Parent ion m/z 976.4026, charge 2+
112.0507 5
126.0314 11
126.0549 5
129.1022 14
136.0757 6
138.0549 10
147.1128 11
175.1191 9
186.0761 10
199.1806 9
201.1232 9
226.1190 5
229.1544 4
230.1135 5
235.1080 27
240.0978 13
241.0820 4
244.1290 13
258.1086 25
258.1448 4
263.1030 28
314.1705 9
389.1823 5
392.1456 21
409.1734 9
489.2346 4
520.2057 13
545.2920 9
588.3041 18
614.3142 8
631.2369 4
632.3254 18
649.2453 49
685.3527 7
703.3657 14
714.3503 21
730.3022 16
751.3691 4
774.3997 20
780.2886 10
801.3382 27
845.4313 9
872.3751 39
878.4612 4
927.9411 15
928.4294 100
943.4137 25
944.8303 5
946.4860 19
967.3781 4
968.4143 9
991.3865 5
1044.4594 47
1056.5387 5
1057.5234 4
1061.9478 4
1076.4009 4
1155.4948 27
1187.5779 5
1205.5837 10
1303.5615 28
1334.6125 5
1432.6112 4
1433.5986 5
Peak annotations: 147.11 [y1], 730.30 [y6], 801.34 [y7], 872.38 [y8], 943.41 [y9], 1044.46 [y10], 1303.56 [y12], 1432.61 [y13], 263.10 [b2], 392.15 [b3], 520.21 [b4], 649.25 [b5], 780.29 [b6], 129.10 [y1-H2O], 258.14 [y2-H2O], 545.29 [y5-H3PO4], 632.33 [y6-H3PO4], 703.37 [y7-H3PO4], 774.40 [y8-H3PO4], 845.43 [y9-H3PO4], 946.49 [y10-H3PO4], 1155.49 [y11-NH3], 1205.58 [y12-H3PO4], 631.24 [b5-H2O], 991.39 [b8-H2O], 235.11 [a2], 226.12 [int. TAA-H2O], 230.11 [int. QT], 240.10 [int. EQ-H2O], 244.13 [int. TAA], 258.11 [int. EQ], 1433.60 [y13 isotope]
Likeliest peptide: DFEQEMQTAAASSS[Phospho]LEK
ID confidence: 0.60
Not ruled out: DFEQEMQTAAASS[Phospho]SLEK - 0.35
Positional isomers that this scan does not fully resolve.
From protein: Actin (A0A913Y8A7)
Position in protein: 223-239
Species: Exaiptasia diaphana
Precursor neutral mass: 1950.791 Da

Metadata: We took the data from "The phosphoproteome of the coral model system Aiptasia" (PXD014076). The sample was taken from Exaiptasia diaphana. Urea lysis, FASP trypsin/Lys-C digestion, high pH reversed-phase fractionation, TiO2 phosphopeptide enrichment, nanoLC on C18 with Q Exactive HF (DDA) or Orbitrap Fusion Lumos (DIA). The sample: material: whole anemones; extract: TiO2 phosphopeptide enrichment after high pH fractionation. Enzyme: trypsin. Fragment m/z values are singly charged equivalents where a charge could be assigned, and as recorded otherwise.